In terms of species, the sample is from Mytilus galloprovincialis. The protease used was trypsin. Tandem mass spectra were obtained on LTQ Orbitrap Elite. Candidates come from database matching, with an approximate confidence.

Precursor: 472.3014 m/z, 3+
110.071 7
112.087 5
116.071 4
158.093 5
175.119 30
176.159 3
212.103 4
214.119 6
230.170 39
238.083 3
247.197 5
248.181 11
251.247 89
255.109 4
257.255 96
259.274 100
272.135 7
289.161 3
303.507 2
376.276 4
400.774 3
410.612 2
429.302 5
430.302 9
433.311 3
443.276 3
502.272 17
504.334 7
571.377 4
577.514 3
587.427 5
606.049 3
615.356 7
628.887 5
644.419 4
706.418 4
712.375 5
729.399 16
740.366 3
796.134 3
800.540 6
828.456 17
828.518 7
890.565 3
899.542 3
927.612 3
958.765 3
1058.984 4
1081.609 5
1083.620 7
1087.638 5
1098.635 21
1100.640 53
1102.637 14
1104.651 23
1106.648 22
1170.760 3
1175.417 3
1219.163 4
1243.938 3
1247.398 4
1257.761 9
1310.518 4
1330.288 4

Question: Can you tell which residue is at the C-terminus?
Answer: Arginine, R.

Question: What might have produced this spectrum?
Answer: [TMT6plex]-K[TMT6plex]VNLGGVNR - 0.99

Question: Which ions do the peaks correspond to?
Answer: 112.087 imm(R-NH3) | 158.093 y1-NH3 | 175.119 y1 | 230.170 cleaved tag | 272.135 y2-NH3 | 289.161 y2 | 400.774 b3++ | 502.272 y5 | 587.427 b1 | 615.356 y6 | 712.375 y7-NH3 | 729.399 y7 | 800.540 b3

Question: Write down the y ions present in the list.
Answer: y1, y2, y5, y6 and y7.

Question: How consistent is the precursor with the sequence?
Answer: By calculation the m/z is 472.3013, which means an error of +0.1 ppm.

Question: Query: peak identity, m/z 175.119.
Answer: m/z 175.119 corresponds to y1, i.e. the last residue (R), charge 1+.